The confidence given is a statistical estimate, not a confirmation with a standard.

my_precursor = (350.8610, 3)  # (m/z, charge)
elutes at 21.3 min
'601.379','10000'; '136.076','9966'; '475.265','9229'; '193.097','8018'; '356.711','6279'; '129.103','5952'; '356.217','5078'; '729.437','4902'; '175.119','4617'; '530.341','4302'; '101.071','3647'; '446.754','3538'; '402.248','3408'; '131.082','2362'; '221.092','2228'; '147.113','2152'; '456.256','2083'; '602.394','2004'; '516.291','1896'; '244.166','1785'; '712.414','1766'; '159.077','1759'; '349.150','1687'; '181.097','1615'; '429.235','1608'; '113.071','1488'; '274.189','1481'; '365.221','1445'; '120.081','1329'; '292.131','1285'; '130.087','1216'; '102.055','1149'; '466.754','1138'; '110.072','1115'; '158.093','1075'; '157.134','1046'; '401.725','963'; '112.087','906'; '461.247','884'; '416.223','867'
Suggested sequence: TGYQAKQVR
Probability: 0.99
Runners-up: n/a
Cleavages seen: 8 of 8 | Protein match: Fatty acid synthase (FASN, P49327) | Residues: 1922-1930 | Taxon: Homo sapiens | Order not fixed by the main ion series: none
Assigned peaks: y1 = 175.119, y2 = 274.189, y3 = 402.248, y4 = 530.341, y5 = 601.379, y6 = 729.437, y6²⁺ = 365.221, y7²⁺ = 446.754, y8²⁺ = 475.265, b2 = 159.077, y1-NH3 = 158.093, y6-NH3 = 712.414, y6-NH3²⁺ = 356.711, y8-NH3²⁺ = 466.754, a2 = 131.082, int. GY-CO = 193.097, int. GY = 221.092, int. YQ = 292.131, int. GYQ = 349.150, int. QAKQ = 456.256, imm. Q = 101.071, imm. R-NH3 = 112.087, imm. Y = 136.076

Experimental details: The sample comes from Homo sapiens. Enzyme used for proteolysis: trypsin. Ions fragmented via HCD.